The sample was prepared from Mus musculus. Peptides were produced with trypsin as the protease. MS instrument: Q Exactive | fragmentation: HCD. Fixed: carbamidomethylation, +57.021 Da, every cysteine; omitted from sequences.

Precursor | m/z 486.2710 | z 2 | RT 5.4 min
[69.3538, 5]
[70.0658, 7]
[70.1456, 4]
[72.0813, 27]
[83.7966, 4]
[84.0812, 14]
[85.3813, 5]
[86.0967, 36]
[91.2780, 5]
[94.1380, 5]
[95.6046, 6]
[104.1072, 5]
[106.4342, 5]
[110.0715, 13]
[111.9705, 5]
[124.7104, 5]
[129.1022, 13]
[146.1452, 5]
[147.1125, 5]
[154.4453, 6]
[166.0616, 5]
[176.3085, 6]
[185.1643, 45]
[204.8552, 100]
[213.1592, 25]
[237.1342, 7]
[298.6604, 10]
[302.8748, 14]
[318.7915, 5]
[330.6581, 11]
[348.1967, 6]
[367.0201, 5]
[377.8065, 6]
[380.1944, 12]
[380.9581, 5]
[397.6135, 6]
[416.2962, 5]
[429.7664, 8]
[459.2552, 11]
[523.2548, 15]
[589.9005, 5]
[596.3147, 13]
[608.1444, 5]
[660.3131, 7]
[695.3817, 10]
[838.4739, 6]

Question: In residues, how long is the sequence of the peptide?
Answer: Residue count: 8.

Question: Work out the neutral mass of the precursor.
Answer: From (m/z − 1.00728) × 2 we get 970.527 Da.

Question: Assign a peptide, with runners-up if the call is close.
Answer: VIVHTQM(+15.99)K [95%]

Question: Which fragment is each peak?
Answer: 147.1125 = y1 +K, 523.2548 = y4 +TQM(+15.99), 660.3131 = y5 +H, 330.6581 = y5++, 380.1944 = y6++ +V, 213.1592 = b2 +VI, 129.1022 = y1-H2O, 459.2552 = y4-CH4SO, 596.3147 = y5-CH4SO, 298.6604 = y5-CH4SO++, 695.3817 = y6-CH4SO, 348.1967 = y6-CH4SO++, 185.1643 = a2, 72.0813 = immonium V, 84.0812 = immonium K-NH3, 86.0967 = immonium L/I, 110.0715 = immonium H

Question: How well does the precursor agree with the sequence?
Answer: Expected m/z 486.2708; deviation +0.5 ppm.

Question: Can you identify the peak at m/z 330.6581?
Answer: For m/z 330.6581, the assignment is y5++: the last 5 residues (HTQMK), charge 2+.

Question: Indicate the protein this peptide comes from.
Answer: Large ribosomal subunit protein uL3-like (Rpl3l, E9PWZ3), residues 162 to 169.

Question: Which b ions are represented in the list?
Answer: b2.